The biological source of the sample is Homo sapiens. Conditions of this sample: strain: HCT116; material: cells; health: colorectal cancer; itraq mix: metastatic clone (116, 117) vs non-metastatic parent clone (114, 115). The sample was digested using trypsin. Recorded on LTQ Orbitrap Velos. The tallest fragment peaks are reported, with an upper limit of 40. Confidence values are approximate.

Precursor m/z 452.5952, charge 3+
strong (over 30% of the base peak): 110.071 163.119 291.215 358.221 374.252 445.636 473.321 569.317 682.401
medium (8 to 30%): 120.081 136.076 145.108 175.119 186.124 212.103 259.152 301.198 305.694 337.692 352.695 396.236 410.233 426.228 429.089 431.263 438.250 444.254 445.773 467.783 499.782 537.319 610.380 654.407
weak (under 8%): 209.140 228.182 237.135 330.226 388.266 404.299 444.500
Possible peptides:
- [+144.1021]-NVPNLHVM[+15.9949]K[+144.1021] (confidence 99%)
Chemical formula: C54[13C]6H102N16[15N]2O15S
Mass error: +0.2 ppm
Intensity explained: 71%
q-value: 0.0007
Precursor neutral mass: 1354.764 Da
Ion assignments: 110.071 = Imm-H; 291.215 = y_1+; 374.252 = y_2-CH4SO+; 682.401 = b_5+; 473.321 = y_3-CH4SO+; 569.317 = b_4+; 358.221 = b_2+; 145.108 = intact tag; 431.263 = parent-CH4SO+++; 654.407 = a_5+; 410.233 = b_6++; 259.152 = b_1+; 305.694 = y_4-CH4SO++; 537.319 = y_3+; 610.380 = y_4-CH4SO+; 438.250 = y_2+; 467.783 = y_7-CH4SO++; 212.103 = int. PN; 499.782 = y_7++; 337.692 = y_4++; 237.135 = int. HV; 330.226 = a_2+; 209.140 = int. HV-CO